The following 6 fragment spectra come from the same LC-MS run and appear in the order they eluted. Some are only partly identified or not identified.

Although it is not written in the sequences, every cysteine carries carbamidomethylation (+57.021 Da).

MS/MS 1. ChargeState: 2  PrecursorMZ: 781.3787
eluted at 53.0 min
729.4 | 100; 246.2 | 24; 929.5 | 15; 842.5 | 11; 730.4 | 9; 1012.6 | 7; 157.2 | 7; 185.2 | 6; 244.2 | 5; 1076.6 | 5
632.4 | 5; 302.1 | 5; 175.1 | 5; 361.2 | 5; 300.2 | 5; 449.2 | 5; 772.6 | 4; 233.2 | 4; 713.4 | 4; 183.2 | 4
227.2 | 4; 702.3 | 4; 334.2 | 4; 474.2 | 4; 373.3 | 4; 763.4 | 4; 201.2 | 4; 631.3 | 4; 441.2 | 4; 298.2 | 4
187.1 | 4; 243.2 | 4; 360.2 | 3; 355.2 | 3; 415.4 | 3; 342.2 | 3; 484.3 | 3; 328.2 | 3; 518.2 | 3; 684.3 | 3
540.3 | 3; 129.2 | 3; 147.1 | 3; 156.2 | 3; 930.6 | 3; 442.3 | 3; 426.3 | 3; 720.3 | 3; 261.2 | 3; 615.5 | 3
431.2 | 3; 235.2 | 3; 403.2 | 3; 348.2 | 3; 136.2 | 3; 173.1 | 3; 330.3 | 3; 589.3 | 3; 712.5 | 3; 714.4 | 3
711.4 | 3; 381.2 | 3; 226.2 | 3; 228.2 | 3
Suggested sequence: LADGEM[Oxidation]SLPGTLDAR - 0.99
Modifications: oxidation on M6
Molecular formula: C64H108N18O25S
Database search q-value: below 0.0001
Residues whose order the peaks leave open: L1-A2, G4-E5, G10-T11
Explained peaks:
729.4 | 100 = y7+; 246.2 | 24 = y2+; 929.5 | 15 = y9+; 842.5 | 11 = y8+; 730.4 | 9 = y7+ iso1; 1012.6 | 7 = unassigned; 157.2 | 7 = unassigned; 185.2 | 6 = b2+; 244.2 | 5 = unassigned; 1076.6 | 5 = y10+
632.4 | 5 = y6+; 302.1 | 5 = unassigned; 175.1 | 5 = y1+; 361.2 | 5 = y3+; 300.2 | 5 = b3+; 449.2 | 5 = unassigned; 772.6 | 4 = unassigned; 233.2 | 4 = unassigned; 713.4 | 4 = unassigned; 183.2 | 4 = unassigned
227.2 | 4 = unassigned; 702.3 | 4 = b7-H2O+; 334.2 | 4 = unassigned; 474.2 | 4 = y4+; 373.3 | 4 = unassigned; 763.4 | 4 = unassigned; 201.2 | 4 = unassigned; 631.3 | 4 = unassigned; 441.2 | 4 = unassigned; 298.2 | 4 = unassigned
187.1 | 4 = unassigned; 243.2 | 4 = unassigned; 360.2 | 3 = unassigned; 355.2 | 3 = unassigned; 415.4 | 3 = unassigned; 342.2 | 3 = unassigned; 484.3 | 3 = unassigned; 328.2 | 3 = unassigned; 518.2 | 3 = unassigned; 684.3 | 3 = unassigned
540.3 | 3 = unassigned; 129.2 | 3 = unassigned; 147.1 | 3 = unassigned; 156.2 | 3 = unassigned; 930.6 | 3 = unassigned; 442.3 | 3 = unassigned; 426.3 | 3 = unassigned; 720.3 | 3 = b7+; 261.2 | 3 = unassigned; 615.5 | 3 = unassigned
431.2 | 3 = unassigned; 235.2 | 3 = unassigned; 403.2 | 3 = unassigned; 348.2 | 3 = unassigned; 136.2 | 3 = unassigned; 173.1 | 3 = unassigned; 330.3 | 3 = unassigned; 589.3 | 3 = unassigned; 712.5 | 3 = y7-NH3+; 714.4 | 3 = unassigned
711.4 | 3 = y7-H2O+; 381.2 | 3 = unassigned; 226.2 | 3 = unassigned; 228.2 | 3 = unassigned

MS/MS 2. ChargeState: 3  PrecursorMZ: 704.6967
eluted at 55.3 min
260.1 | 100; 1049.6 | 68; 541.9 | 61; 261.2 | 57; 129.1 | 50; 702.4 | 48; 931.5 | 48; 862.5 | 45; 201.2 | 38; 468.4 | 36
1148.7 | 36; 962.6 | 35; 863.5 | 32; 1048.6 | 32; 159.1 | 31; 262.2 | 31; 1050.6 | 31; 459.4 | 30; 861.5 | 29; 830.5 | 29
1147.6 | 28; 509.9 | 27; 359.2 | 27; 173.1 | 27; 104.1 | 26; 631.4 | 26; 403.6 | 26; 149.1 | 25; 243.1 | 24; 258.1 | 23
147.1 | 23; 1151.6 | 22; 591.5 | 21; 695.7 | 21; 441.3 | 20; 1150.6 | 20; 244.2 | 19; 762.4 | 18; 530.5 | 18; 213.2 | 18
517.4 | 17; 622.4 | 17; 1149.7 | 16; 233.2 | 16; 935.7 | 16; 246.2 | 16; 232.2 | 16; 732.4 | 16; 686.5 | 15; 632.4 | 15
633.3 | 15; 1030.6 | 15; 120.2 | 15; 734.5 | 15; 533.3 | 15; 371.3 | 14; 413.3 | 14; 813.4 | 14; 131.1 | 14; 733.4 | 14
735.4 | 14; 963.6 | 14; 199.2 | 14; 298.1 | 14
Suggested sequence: KLENHLAEM[Oxidation]VTQANEQLK - 0.80; else KLENHLSEMVTQANEQLK - 0.15
More than one peptide fits the precursor and some of the fragments.
Explained peaks for the first candidate:
260.1 | 100 = y2+; 1049.6 | 68 = unassigned; 541.9 | 61 = b9++; 261.2 | 57 = unassigned; 129.1 | 50 = y1-H2O+; 702.4 | 48 = y6+; 931.5 | 48 = y8+; 862.5 | 45 = unassigned; 201.2 | 38 = unassigned; 468.4 | 36 = b8++ or b4-NH3+
1148.7 | 36 = unassigned; 962.6 | 35 = unassigned; 863.5 | 32 = unassigned; 1048.6 | 32 = unassigned; 159.1 | 31 = unassigned; 262.2 | 31 = unassigned; 1050.6 | 31 = unassigned; 459.4 | 30 = unassigned; 861.5 | 29 = unassigned; 830.5 | 29 = y7+
1147.6 | 28 = unassigned; 509.9 | 27 = unassigned; 359.2 | 27 = unassigned; 173.1 | 27 = unassigned; 104.1 | 26 = unassigned; 631.4 | 26 = y5+; 403.6 | 26 = unassigned; 149.1 | 25 = unassigned; 243.1 | 24 = b4++ or y2-NH3+; 258.1 | 23 = unassigned
147.1 | 23 = y1+; 1151.6 | 22 = unassigned; 591.5 | 21 = b10++; 695.7 | 21 = unassigned; 441.3 | 20 = unassigned; 1150.6 | 20 = unassigned; 244.2 | 19 = unassigned; 762.4 | 18 = unassigned; 530.5 | 18 = unassigned; 213.2 | 18 = unassigned
517.4 | 17 = y4+; 622.4 | 17 = b5+; 1149.7 | 16 = unassigned; 233.2 | 16 = unassigned; 935.7 | 16 = b8+ or y16++; 246.2 | 16 = unassigned; 232.2 | 16 = unassigned; 732.4 | 16 = b13-H2O++; 686.5 | 15 = unassigned; 632.4 | 15 = unassigned
633.3 | 15 = unassigned; 1030.6 | 15 = y9+; 120.2 | 15 = unassigned; 734.5 | 15 = unassigned; 533.3 | 15 = unassigned; 371.3 | 14 = b3+; 413.3 | 14 = unassigned; 813.4 | 14 = y7-NH3+; 131.1 | 14 = unassigned; 733.4 | 14 = unassigned
735.4 | 14 = unassigned; 963.6 | 14 = unassigned; 199.2 | 14 = unassigned; 298.1 | 14 = unassigned

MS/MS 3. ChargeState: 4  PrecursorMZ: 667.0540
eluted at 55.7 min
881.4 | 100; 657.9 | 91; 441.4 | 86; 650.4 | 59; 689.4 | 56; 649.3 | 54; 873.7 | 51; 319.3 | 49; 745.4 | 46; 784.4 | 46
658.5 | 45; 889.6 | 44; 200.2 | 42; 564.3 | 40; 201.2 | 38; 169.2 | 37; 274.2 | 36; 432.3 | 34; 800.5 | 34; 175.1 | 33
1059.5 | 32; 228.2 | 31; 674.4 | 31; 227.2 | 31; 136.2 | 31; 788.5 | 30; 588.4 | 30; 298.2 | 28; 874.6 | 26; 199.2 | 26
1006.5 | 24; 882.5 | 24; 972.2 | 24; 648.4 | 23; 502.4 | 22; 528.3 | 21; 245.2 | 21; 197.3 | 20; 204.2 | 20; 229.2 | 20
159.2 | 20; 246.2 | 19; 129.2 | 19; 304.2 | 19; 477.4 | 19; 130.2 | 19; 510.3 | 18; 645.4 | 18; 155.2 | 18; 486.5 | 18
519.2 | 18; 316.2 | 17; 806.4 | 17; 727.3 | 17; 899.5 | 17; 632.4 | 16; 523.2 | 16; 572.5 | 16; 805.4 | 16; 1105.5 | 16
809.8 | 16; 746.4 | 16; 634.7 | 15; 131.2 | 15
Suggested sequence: M[Oxidation]KDQLSNSQTFM[Oxidation]GGNIPGYSSTNR - 0.90
Modifications: oxidation on M1 and oxidation on M12
Molecular formula: C109H173N33O41S2
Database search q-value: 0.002
Residues whose order the peaks leave open: M1-Q4, S6-S8, T10-I16, S21-N23
Explained peaks:
881.4 | 100 = y8+; 657.9 | 91 = unassigned; 441.4 | 86 = y8++; 650.4 | 59 = unassigned; 689.4 | 56 = unassigned; 649.3 | 54 = unassigned; 873.7 | 51 = y16++; 319.3 | 49 = unassigned; 745.4 | 46 = unassigned; 784.4 | 46 = y7+
658.5 | 45 = unassigned; 889.6 | 44 = unassigned; 200.2 | 42 = unassigned; 564.3 | 40 = y5+; 201.2 | 38 = unassigned; 169.2 | 37 = unassigned; 274.2 | 36 = unassigned; 432.3 | 34 = unassigned; 800.5 | 34 = unassigned; 175.1 | 33 = y1+
1059.5 | 32 = unassigned; 228.2 | 31 = unassigned; 674.4 | 31 = unassigned; 227.2 | 31 = unassigned; 136.2 | 31 = imm(Y); 788.5 | 30 = unassigned; 588.4 | 30 = unassigned; 298.2 | 28 = unassigned; 874.6 | 26 = unassigned; 199.2 | 26 = unassigned
1006.5 | 24 = unassigned; 882.5 | 24 = y8+ iso1; 972.2 | 24 = unassigned; 648.4 | 23 = unassigned; 502.4 | 22 = unassigned; 528.3 | 21 = unassigned; 245.2 | 21 = unassigned; 197.3 | 20 = unassigned; 204.2 | 20 = unassigned; 229.2 | 20 = unassigned
159.2 | 20 = unassigned; 246.2 | 19 = unassigned; 129.2 | 19 = unassigned; 304.2 | 19 = unassigned; 477.4 | 19 = y4+; 130.2 | 19 = unassigned; 510.3 | 18 = unassigned; 645.4 | 18 = unassigned; 155.2 | 18 = unassigned; 486.5 | 18 = unassigned
519.2 | 18 = b4+; 316.2 | 17 = unassigned; 806.4 | 17 = unassigned; 727.3 | 17 = y6+; 899.5 | 17 = unassigned; 632.4 | 16 = b5+; 523.2 | 16 = unassigned; 572.5 | 16 = unassigned; 805.4 | 16 = a7+; 1105.5 | 16 = unassigned
809.8 | 16 = y15++; 746.4 | 16 = unassigned; 634.7 | 15 = unassigned; 131.2 | 15 = unassigned

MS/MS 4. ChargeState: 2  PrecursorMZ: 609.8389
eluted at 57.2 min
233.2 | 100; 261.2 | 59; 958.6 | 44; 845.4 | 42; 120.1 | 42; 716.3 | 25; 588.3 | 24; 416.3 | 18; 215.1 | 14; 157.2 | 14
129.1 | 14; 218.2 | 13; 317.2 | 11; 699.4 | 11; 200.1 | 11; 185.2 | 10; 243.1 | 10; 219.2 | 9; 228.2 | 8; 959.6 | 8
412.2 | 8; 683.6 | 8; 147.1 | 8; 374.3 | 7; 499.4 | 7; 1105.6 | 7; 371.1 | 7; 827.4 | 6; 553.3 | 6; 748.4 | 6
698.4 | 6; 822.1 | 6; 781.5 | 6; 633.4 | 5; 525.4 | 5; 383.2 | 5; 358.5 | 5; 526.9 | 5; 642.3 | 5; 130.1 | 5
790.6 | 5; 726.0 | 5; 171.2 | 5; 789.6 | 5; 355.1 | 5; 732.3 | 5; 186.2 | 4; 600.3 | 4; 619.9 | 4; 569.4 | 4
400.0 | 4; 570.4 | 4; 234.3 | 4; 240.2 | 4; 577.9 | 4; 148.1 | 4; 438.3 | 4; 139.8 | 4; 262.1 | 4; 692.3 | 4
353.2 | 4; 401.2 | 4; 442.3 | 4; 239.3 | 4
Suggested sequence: LFLEQGDVVAK - 0.99
Modifications: none
Molecular formula: C56H91N13O17
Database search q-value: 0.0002
Residues whose order the peaks leave open: G6-D7
Explained peaks:
233.2 | 100 = a2+; 261.2 | 59 = b2+; 958.6 | 44 = y9+; 845.4 | 42 = y8+; 120.1 | 42 = imm(F); 716.3 | 25 = y7+; 588.3 | 24 = y6+; 416.3 | 18 = y4+; 215.1 | 14 = unassigned; 157.2 | 14 = unassigned
129.1 | 14 = y1-H2O+; 218.2 | 13 = y2+; 317.2 | 11 = y3+; 699.4 | 11 = y7-NH3+; 200.1 | 11 = y2-H2O+; 185.2 | 10 = unassigned; 243.1 | 10 = b2-H2O+; 219.2 | 9 = unassigned; 228.2 | 8 = unassigned; 959.6 | 8 = y9+ iso1
412.2 | 8 = unassigned; 683.6 | 8 = unassigned; 147.1 | 8 = y1+; 374.3 | 7 = b3+; 499.4 | 7 = unassigned; 1105.6 | 7 = y10+; 371.1 | 7 = unassigned; 827.4 | 6 = y8-H2O+; 553.3 | 6 = y10++; 748.4 | 6 = unassigned
698.4 | 6 = y7-H2O+; 822.1 | 6 = unassigned; 781.5 | 6 = unassigned; 633.4 | 5 = unassigned; 525.4 | 5 = unassigned; 383.2 | 5 = unassigned; 358.5 | 5 = unassigned; 526.9 | 5 = unassigned; 642.3 | 5 = unassigned; 130.1 | 5 = unassigned
790.6 | 5 = unassigned; 726.0 | 5 = unassigned; 171.2 | 5 = unassigned; 789.6 | 5 = unassigned; 355.1 | 5 = unassigned; 732.3 | 5 = unassigned; 186.2 | 4 = unassigned; 600.3 | 4 = unassigned; 619.9 | 4 = unassigned; 569.4 | 4 = unassigned
400.0 | 4 = unassigned; 570.4 | 4 = unassigned; 234.3 | 4 = unassigned; 240.2 | 4 = unassigned; 577.9 | 4 = unassigned; 148.1 | 4 = unassigned; 438.3 | 4 = unassigned; 139.8 | 4 = unassigned; 262.1 | 4 = unassigned; 692.3 | 4 = unassigned
353.2 | 4 = unassigned; 401.2 | 4 = unassigned; 442.3 | 4 = unassigned; 239.3 | 4 = unassigned

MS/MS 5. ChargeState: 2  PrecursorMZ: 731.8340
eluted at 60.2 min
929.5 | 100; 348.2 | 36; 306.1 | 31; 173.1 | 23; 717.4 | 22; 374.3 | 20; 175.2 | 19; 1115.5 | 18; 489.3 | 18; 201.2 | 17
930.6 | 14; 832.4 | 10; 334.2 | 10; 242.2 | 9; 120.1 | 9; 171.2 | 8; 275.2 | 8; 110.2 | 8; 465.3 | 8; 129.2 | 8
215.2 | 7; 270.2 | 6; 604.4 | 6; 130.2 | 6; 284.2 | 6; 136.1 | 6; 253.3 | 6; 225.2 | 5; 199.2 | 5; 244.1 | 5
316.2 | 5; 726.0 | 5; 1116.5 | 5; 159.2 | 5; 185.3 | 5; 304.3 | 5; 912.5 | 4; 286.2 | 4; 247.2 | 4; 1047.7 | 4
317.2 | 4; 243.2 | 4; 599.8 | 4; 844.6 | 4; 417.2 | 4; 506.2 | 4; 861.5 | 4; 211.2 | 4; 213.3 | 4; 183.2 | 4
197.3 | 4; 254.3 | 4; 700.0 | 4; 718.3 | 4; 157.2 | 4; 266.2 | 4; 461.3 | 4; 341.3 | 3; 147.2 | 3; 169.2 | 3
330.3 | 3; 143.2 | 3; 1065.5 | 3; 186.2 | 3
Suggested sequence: TVM[Oxidation]WPDLDDAQR - 0.99
Modifications: oxidation on M3
Molecular formula: C62H95N17O22S
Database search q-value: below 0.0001
Residues whose order the peaks leave open: T1-V2, A10-Q11
Explained peaks:
929.5 | 100 = y8+; 348.2 | 36 = b3+; 306.1 | 31 = unassigned; 173.1 | 23 = a2+; 717.4 | 22 = y6+; 374.3 | 20 = y3+; 175.2 | 19 = y1+; 1115.5 | 18 = y9+; 489.3 | 18 = y4+; 201.2 | 17 = b2+
930.6 | 14 = y8+ iso1; 832.4 | 10 = y7+; 334.2 | 10 = unassigned; 242.2 | 9 = unassigned; 120.1 | 9 = unassigned; 171.2 | 8 = unassigned; 275.2 | 8 = unassigned; 110.2 | 8 = unassigned; 465.3 | 8 = y8++; 129.2 | 8 = unassigned
215.2 | 7 = unassigned; 270.2 | 6 = unassigned; 604.4 | 6 = y5+; 130.2 | 6 = unassigned; 284.2 | 6 = unassigned; 136.1 | 6 = unassigned; 253.3 | 6 = unassigned; 225.2 | 5 = unassigned; 199.2 | 5 = unassigned; 244.1 | 5 = unassigned
316.2 | 5 = unassigned; 726.0 | 5 = unassigned; 1116.5 | 5 = y9+ iso1; 159.2 | 5 = imm(W); 185.3 | 5 = unassigned; 304.3 | 5 = unassigned; 912.5 | 4 = y8-NH3+; 286.2 | 4 = y2-NH3+; 247.2 | 4 = unassigned; 1047.7 | 4 = unassigned
317.2 | 4 = unassigned; 243.2 | 4 = unassigned; 599.8 | 4 = unassigned; 844.6 | 4 = unassigned; 417.2 | 4 = unassigned; 506.2 | 4 = a4+; 861.5 | 4 = unassigned; 211.2 | 4 = unassigned; 213.3 | 4 = unassigned; 183.2 | 4 = b2-H2O+
197.3 | 4 = unassigned; 254.3 | 4 = unassigned; 700.0 | 4 = unassigned; 718.3 | 4 = unassigned; 157.2 | 4 = y1-H2O+; 266.2 | 4 = unassigned; 461.3 | 4 = unassigned; 341.3 | 3 = unassigned; 147.2 | 3 = unassigned; 169.2 | 3 = unassigned
330.3 | 3 = b3-H2O+; 143.2 | 3 = unassigned; 1065.5 | 3 = unassigned; 186.2 | 3 = unassigned

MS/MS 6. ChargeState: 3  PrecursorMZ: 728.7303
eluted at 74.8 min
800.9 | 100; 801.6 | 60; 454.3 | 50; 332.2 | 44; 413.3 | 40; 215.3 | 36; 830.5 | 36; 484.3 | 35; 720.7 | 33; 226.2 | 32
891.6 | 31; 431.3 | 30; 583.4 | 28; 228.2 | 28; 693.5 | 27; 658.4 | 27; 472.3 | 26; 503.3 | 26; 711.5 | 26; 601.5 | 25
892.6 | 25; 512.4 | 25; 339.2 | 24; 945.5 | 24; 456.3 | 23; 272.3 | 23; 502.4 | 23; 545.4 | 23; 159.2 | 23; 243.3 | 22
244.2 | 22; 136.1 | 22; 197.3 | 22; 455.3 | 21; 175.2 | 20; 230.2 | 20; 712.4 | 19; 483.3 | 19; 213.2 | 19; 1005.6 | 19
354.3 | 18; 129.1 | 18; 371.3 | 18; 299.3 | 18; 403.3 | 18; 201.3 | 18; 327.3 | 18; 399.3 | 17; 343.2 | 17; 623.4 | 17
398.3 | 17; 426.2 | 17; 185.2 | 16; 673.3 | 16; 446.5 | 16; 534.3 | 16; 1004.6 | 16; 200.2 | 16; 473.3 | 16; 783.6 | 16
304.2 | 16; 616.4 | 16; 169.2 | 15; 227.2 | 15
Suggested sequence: ELNDIPQQELIGHQLALPR - 0.90
Modifications: none
Molecular formula: C96H158N28O30
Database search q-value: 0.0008
Residues whose order the peaks leave open: E1-L2, N3-D4, P6-L10, G12-L15, A16-L17
Explained peaks:
800.9 | 100 = y14++; 801.6 | 60 = unassigned; 454.3 | 50 = b4-H2O+; 332.2 | 44 = unassigned; 413.3 | 40 = unassigned; 215.3 | 36 = a2+; 830.5 | 36 = unassigned; 484.3 | 35 = unassigned; 720.7 | 33 = unassigned; 226.2 | 32 = unassigned
891.6 | 31 = y8+; 431.3 | 30 = unassigned; 583.4 | 28 = unassigned; 228.2 | 28 = unassigned; 693.5 | 27 = unassigned; 658.4 | 27 = unassigned; 472.3 | 26 = b4+; 503.3 | 26 = unassigned; 711.5 | 26 = unassigned; 601.5 | 25 = unassigned
892.6 | 25 = unassigned; 512.4 | 25 = unassigned; 339.2 | 24 = b3-H2O+; 945.5 | 24 = unassigned; 456.3 | 23 = y4+; 272.3 | 23 = y2+; 502.4 | 23 = unassigned; 545.4 | 23 = unassigned; 159.2 | 23 = unassigned; 243.3 | 22 = b2+
244.2 | 22 = unassigned; 136.1 | 22 = unassigned; 197.3 | 22 = unassigned; 455.3 | 21 = b4-H2O+ iso1; 175.2 | 20 = y1+; 230.2 | 20 = unassigned; 712.4 | 19 = unassigned; 483.3 | 19 = unassigned; 213.2 | 19 = unassigned; 1005.6 | 19 = b18++
354.3 | 18 = unassigned; 129.1 | 18 = unassigned; 371.3 | 18 = unassigned; 299.3 | 18 = unassigned; 403.3 | 18 = unassigned; 201.3 | 18 = unassigned; 327.3 | 18 = unassigned; 399.3 | 17 = unassigned; 343.2 | 17 = unassigned; 623.4 | 17 = unassigned
398.3 | 17 = unassigned; 426.2 | 17 = unassigned; 185.2 | 16 = unassigned; 673.3 | 16 = unassigned; 446.5 | 16 = y8++; 534.3 | 16 = b9++ or y14+++; 1004.6 | 16 = y9+; 200.2 | 16 = unassigned; 473.3 | 16 = unassigned; 783.6 | 16 = unassigned
304.2 | 16 = unassigned; 616.4 | 16 = unassigned; 169.2 | 15 = unassigned; 227.2 | 15 = unassigned

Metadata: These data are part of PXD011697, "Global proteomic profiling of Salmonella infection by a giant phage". Recorded for this sample: organism: Salmonella enterica serovar Typhimurium; material: cells; medium: M9CA medium with glucose. The digesting enzyme was trypsin. The instrument was Orbitrap Fusion Lumos. The fragment scans are low resolution (about ±0.5 m/z).